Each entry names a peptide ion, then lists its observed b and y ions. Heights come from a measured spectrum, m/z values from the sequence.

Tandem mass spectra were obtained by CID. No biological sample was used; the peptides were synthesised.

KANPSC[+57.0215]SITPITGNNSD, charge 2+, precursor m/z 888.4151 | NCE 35
'314.182': 60 (b3);
'335.120': 20 (y3);
'449.163': 10 (y4);
'498.267': 50 (b5);
'506.184': 40 (y5);
'607.232': 350 (y6);
'658.298': 110 (b6);
'664.337': 10 (b13++);
'720.316': 20 (y7);
'721.359': 50 (b14++);
'745.330': 50 (b7);
'778.380': 160 (b15++);
'817.369': 999 (y8);
'821.896': 330 (b16++);
'858.414': 410 (b8);
'918.416': 400 (y9);
'959.461': 969 (b9);
'1031.500': 30 (y10);
'1118.532': 90 (y11);
'1169.598': 559 (b11);
'1270.646': 180 (b12);
'1278.563': 40 (y12);
'1327.667': 40 (b13);
'1441.710': 50 (b14);
'1462.648': 260 (y14);
'1576.691': 40 (y15)

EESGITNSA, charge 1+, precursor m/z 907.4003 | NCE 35
'392.178': 372 (y4);
'505.262': 70 (y5);
'516.230': 581 (b5);
'562.283': 209 (y6);
'617.278': 418 (b6);
'649.315': 929 (y7);
'731.321': 674 (b7);
'818.353': 999 (b8)

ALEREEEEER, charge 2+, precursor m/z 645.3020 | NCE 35
'304.162': 659 (y2);
'433.204': 210 (y3);
'470.272': 70 (b4);
'488.720': 360 (y7++);
'553.241': 40 (y8++);
'558.246': 20 (b9++);
'562.247': 210 (y4);
'599.315': 90 (b5);
'609.784': 10 (y9++);
'691.289': 120 (y5);
'728.357': 230 (b6);
'820.332': 160 (y6);
'857.400': 370 (b7);
'986.443': 999 (b8);
'1115.485': 330 (b9)

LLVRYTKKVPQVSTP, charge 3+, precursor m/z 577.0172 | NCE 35
'217.118': 20 (y2);
'227.175': 10 (b2);
'501.827': 10 (b8++);
'551.361': 50 (b9++);
'628.330': 20 (y6);
'645.408': 10 (b5);
'663.916': 30 (b11++);
'713.451': 140 (b12++);
'751.938': 10 (y13++);
'756.967': 160 (b13++);
'807.490': 999 (b14++);
'808.480': 160 (y14++)

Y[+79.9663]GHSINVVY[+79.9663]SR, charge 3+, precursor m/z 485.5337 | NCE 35
'175.119': 10 (y1);
'262.151': 70 (y2);
'302.628': 420 (y4++);
'319.620': 10 (b5++);
'352.162': 180 (y5++);
'376.642': 170 (b6++);
'409.184': 70 (y6++);
'426.176': 799 (b7++);
'438.117': 10 (b3);
'465.726': 10 (y7++);
'475.710': 719 (b8++);
'505.181': 999 (y3);
'597.225': 50 (b9++);
'604.249': 659 (y4);
'606.282': 50 (y10++);
'638.233': 50 (b5);
'703.317': 80 (y5);
'752.276': 230 (b6);
'851.345': 370 (b7)